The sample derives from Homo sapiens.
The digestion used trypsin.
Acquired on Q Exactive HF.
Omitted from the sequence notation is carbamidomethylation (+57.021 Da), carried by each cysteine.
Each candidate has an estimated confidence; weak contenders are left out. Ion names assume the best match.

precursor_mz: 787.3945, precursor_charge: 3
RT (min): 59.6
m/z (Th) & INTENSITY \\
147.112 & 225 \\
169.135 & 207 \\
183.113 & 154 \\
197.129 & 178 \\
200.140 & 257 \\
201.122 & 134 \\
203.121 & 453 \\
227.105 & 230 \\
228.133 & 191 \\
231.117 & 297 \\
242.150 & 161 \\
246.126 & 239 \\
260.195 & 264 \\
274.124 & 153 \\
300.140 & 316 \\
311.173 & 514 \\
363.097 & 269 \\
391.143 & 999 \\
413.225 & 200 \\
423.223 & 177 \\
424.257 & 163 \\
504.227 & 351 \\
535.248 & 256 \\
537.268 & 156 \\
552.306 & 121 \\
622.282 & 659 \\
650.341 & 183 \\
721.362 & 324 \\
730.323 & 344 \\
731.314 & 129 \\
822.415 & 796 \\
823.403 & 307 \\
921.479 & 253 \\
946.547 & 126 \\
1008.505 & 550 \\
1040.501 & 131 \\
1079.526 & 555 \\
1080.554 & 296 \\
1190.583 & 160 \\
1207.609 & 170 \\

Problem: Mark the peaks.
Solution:
147.11	y1
169.14	int(PV-28)
183.11	int(VT-18)
197.13	int(PV)
200.14	int(NL-28)
201.12	int(VT)
203.12	a2
228.13	int(NL)
231.12	b2
242.15	int(LQ)
260.20	y2
363.10	int(SCD)
391.14	b3
423.22	int(PEPV)
424.26	int(PVNL)
504.23	b4
535.25	y4
537.27	int(PEPVN)
622.28	y5
721.36	y6
730.32	b6
822.42	y7
921.48	y8
1008.51	y9
1040.50	b9
1079.53	y10
1190.58	y11-17
1207.61	y11

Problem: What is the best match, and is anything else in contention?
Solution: MVCLPEPVNLQASVTVSCDLK
Assignment confidence: 0.99